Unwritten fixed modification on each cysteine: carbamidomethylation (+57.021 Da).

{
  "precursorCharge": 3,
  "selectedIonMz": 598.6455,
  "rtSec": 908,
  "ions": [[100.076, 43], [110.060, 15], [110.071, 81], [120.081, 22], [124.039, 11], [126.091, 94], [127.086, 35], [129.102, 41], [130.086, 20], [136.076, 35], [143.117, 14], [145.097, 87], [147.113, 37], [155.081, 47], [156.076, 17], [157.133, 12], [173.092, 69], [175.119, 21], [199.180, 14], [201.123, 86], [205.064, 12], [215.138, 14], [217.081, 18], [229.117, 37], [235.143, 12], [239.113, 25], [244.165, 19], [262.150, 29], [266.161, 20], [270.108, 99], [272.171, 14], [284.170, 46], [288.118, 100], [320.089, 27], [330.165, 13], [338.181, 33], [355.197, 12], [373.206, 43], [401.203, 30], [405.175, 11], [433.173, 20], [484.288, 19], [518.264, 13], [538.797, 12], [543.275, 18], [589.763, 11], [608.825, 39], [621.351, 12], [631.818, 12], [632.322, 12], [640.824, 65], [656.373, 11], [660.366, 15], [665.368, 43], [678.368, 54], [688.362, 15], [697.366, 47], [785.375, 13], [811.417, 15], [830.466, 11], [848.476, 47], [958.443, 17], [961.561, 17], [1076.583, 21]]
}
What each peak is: 147.113 -> y1 +K; 284.170 -> y2 +H; 484.288 -> y4 +TV; 621.351 -> y5 +H; 678.368 -> y6 +G; 848.476 -> y7 +K[Acetyl]; 961.561 -> y8 +I; 1076.583 -> y9 +D; 538.797 -> y9^2+; 640.824 -> y11^2+ +GM[Oxidation]; 697.366 -> y12^2+ +L; 811.417 -> y14^2+ +DI; 173.092 -> b2 +AT; 288.118 -> b3 +D; 401.203 -> b4 +I; 129.102 -> y1-H2O; 130.086 -> y1-NH3; 266.161 -> y2-H2O; 830.466 -> y7-H2O; 608.825 -> y11-CH4SO^2+; 631.818 -> y11-H2O^2+; 665.368 -> y12-CH4SO^2+; 688.362 -> y12-H2O^2+; 155.081 -> b2-H2O; 270.108 -> b3-H2O; 145.097 -> a2; 373.206 -> a4; 201.123 -> TV internal; 205.064 -> GM[Oxidation] internal; 217.081 -> TD internal; 229.117 -> DI internal; 239.113 -> HT internal; 320.089 -> GM[Oxidation]D internal; 330.165 -> TDI internal; 338.181 -> HTV internal; 433.173 -> LGM[Oxidation]D internal; 110.071 -> imm H; 126.091 -> imm K(ac)-NH3; 143.117 -> imm K(ac); 632.322 -> y11-H2O^2+ isotope
Sequence: ATDILGM[Oxidation]DIK[Acetyl]GHTVHK
Reliability: near certain, 99%
PTMs: oxidation on M7 and acetylation on K10
Residues the ladder does not order: A1-T2, G6-M7, T13-V14

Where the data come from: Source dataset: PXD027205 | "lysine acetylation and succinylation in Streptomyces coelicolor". Species sampled: Streptomyces coelicolor. Sample details: strain: M145; material: mycelium cells; medium: TSB with 50 mM glucose; time: log phase, 2 days. Enzyme: trypsin. Peptides were fragmented with HCD and the spectra were recorded on Q Exactive HF-X.